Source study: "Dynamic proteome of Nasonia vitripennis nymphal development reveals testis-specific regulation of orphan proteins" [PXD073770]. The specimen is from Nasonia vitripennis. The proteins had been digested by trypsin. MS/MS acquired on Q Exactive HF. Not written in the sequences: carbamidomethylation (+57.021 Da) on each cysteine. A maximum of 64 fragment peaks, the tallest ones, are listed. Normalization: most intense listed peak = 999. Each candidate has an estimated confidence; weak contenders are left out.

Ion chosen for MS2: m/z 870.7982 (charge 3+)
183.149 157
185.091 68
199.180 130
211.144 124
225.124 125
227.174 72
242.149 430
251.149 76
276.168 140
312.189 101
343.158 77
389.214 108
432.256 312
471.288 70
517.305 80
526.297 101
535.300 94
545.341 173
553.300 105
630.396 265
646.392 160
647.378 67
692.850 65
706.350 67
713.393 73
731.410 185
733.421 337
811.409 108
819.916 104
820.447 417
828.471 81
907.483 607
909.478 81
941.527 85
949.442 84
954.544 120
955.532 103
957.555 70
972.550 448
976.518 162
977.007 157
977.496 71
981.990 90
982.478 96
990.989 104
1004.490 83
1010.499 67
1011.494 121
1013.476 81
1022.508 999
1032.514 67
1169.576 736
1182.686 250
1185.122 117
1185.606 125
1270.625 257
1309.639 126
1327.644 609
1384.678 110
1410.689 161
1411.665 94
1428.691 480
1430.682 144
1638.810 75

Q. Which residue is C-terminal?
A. Arginine (R).

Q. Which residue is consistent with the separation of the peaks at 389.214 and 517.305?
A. The step is 128.091; lysine (K) has residue mass 128.095 and matches it.

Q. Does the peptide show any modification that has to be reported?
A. No.

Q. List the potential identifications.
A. IQFKLPTGSPITGTFDSSSTLGSLR 99%

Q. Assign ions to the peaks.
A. 183.149 = int. LP-CO, 185.091 = int. SP, 211.144 = int. LP, 225.124 = b2-NH3, 242.149 = b2, 276.168 = int. FK, 312.189 = int. LPT, 343.158 = int. PTGS, 389.214 = b3, 432.256 = y4, 517.305 = b4, 526.297 = b10-H2O(2+), 535.300 = b10(2+), 545.341 = y5, 553.300 = int. PTGSPI, 630.396 = b5, 646.392 = y6, 733.421 = y7, 811.409 = y16-NH3(2+), 819.916 = y16(2+), 820.447 = y8, 907.483 = y9, 954.544 = b9-H2O, 955.532 = b9-NH3, 972.550 = b9, 981.990 = y20-H2O(2+), 982.478 = y20-NH3(2+), 990.989 = y20(2+), 1004.490 = y10-H2O, 1022.508 = y10, 1169.576 = y11, 1182.686 = b11, 1185.122 = y23(2+), 1270.625 = y12, 1309.639 = y13-H2O, 1327.644 = y13, 1410.689 = y14-H2O, 1411.665 = y14-NH3, 1428.691 = y14, 1638.810 = y16

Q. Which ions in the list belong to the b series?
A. b2, b3, b4, b5, b9, b10 and b11.

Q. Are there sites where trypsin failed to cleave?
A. The missed-cleavage count is 1, with no cut after K4.

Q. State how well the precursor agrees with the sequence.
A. m/z calculated: 870.7973. Resulting error: +1.0 ppm.

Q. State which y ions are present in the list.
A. y4, y5, y6, y7, y8, y9, y10, y11, y12, y13, y14, y16, y20 and y23.